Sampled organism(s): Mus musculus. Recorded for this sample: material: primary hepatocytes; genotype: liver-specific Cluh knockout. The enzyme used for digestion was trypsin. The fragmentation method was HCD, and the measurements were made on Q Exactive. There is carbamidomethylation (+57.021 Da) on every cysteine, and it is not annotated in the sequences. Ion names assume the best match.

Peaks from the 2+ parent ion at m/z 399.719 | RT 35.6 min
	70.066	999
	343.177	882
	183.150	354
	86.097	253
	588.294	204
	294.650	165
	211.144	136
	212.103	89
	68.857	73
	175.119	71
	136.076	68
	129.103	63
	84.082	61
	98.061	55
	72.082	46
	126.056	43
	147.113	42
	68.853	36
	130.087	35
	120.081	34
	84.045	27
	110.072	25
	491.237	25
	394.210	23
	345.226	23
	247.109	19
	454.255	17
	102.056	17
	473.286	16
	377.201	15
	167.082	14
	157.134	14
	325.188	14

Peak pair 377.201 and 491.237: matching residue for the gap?
The interval measures 114.036 and matches asparagine (N), residue mass 114.043.

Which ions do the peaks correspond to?
175.12 y1; 377.20 y3; 491.24 y4; 588.29 y5; 294.65 y5++; 343.18 y6++; 211.14 b2; 183.15 a2; 212.10 int(PN); 70.07 Imm-P; 86.10 Imm-L/I

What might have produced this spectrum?
1. LPPNAMR: 98%

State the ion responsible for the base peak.
The peak at m/z 70.066 is the ion Imm-P, which here means the immonium ion of proline.

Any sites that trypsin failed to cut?
It has none.